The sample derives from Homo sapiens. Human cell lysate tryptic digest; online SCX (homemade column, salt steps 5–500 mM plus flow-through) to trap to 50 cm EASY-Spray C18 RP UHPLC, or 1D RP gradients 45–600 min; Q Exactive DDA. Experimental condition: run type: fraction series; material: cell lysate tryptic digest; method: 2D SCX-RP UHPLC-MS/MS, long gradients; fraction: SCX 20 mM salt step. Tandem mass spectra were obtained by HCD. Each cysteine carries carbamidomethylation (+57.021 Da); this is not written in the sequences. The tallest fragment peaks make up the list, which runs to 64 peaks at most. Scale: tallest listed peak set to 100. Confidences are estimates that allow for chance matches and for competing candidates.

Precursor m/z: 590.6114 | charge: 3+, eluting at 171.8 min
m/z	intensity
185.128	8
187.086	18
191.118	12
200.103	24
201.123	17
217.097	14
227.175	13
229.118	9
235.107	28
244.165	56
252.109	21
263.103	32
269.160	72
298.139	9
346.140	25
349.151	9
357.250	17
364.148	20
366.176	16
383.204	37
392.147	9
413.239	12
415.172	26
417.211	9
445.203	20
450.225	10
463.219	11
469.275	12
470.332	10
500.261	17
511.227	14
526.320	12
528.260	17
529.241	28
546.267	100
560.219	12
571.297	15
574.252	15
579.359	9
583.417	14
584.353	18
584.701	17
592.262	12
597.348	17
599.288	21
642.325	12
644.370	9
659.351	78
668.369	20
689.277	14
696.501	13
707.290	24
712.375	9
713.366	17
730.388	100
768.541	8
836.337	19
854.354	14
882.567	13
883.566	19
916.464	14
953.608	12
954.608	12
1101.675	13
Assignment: FDTVEDFWALYNHI
Assignment confidence: firm
Error: +1.5 ppm
Share of listed intensity explained: 60%
Backbone bonds with an ion: 11 of 13
Peak assignments: 185.128: internal-AL | 201.123: internal-TV | 229.118: internal-VE | 235.107: a2+ | 252.109: internal-NH | 263.103: b2+ | 269.160: y2+ | 346.140: b3-H2O+ | 364.148: b3+ | 366.176: y3-NH3+ | 383.204: y3+ | 392.147: internal-EDF | 415.172: internal-YNH | 445.203: b4-H2O+ | 450.225: y7-NH3++ | 463.219: b4+ | 528.260: y4-H2O+ | 529.241: y4-NH3+ | 546.267: y4+ | 574.252: b5-H2O+ | 592.262: b5+ | 642.325: y5-NH3+ | 659.351: y5+ | 689.277: b6-H2O+ | 707.290: b6+ | 713.366: y6-NH3+ | 730.388: y6+ | 854.354: b7+ | 916.464: y7+